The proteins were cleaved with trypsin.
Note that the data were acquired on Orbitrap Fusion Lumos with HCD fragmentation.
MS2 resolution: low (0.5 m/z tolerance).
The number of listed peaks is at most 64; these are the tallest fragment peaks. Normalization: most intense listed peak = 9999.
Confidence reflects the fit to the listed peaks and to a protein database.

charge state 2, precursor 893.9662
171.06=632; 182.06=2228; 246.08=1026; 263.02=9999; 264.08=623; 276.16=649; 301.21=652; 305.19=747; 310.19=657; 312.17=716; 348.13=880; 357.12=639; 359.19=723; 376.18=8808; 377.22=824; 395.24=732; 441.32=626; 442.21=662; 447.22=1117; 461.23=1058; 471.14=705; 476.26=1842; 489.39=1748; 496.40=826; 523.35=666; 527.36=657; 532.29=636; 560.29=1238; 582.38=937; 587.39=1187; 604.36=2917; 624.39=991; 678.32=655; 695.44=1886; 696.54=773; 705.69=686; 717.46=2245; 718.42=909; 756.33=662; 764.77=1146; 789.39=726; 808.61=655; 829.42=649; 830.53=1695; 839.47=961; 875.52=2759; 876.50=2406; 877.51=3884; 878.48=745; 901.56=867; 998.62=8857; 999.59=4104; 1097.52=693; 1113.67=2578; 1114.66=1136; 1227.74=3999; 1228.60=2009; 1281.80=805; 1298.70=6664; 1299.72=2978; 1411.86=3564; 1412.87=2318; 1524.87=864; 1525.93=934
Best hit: DM(ox)ILANDPALIQSIEK, probability 99%
Monoisotopic mass: 1785.9183 Da
Error: -0.2 ppm
Explained intensity: 71%
Bonds covered: 12 of 15
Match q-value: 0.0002
Neutral mass: 1785.918 Da
Peak assignments:
b2 263.02
y9 998.62
b3 376.18
y12 1298.70
y9+i 999.59
y11 1227.74
y13 1411.86
y12+i 1299.72
y5 604.36
y10 1113.67
y13+i 1412.87
y6 717.46
y11+i 1228.60
y4 476.26
b4 489.39
y7 830.53
b5 560.29
y5-NH3 587.39
y10+i 1114.66
a4 461.23
b2-NH3 246.08
y14+i 1525.93
y6+i 718.42
a3 348.13
y8 901.56
y14 1524.87
b3+i 377.22
b7 789.39
b3-NH3 359.19
b4-H2O 471.14
y2 276.16
a5 532.29